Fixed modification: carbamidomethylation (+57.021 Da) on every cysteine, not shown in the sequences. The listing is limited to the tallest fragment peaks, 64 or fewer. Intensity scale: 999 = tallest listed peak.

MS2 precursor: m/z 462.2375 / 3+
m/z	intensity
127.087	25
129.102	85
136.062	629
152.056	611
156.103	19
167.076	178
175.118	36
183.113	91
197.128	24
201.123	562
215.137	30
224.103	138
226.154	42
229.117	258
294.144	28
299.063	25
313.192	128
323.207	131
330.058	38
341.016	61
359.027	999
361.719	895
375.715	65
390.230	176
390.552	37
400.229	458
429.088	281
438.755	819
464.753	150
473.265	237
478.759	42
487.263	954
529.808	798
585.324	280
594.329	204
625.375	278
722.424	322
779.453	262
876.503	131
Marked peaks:
- y1, 175.118
- a2, 201.123
- internal PK, 226.154
- b2, 229.117
- y6++, 313.192
- internal PPK, 323.207
- y7++, 361.719
- y8++, 390.230
- y4, 400.229
- y9++, 438.755
- y10-H3PO4++, 473.265
- y11-H3PO4++, 529.808
- y12-H3PO4++, 594.329
- y6, 625.375
- y7, 722.424
- y8, 779.453
- y9, 876.503
Likeliest peptide: VELS(+79.97)PGPPKPAGR
ID confidence: confident, 99%
Modified residues: phosphorylation on S4 | Calculated monoisotopic mass: 1383.6912 Da | Precursor error: -0.4 ppm | Source protein: Pseudouridylate synthase RPUSD2 (RPUSD2, Q8IZ73) | Taxon: Homo sapiens | Measured neutral mass: 1383.691 Da | Stretches of unproven order: V1-E2, L3-S4, P8-K9, P10-G12

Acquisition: The sample derives from Homo sapiens. Sample details: material: cancer cell line. The peptides come from proteins digested with trypsin. The spectra were recorded on Q Exactive Plus.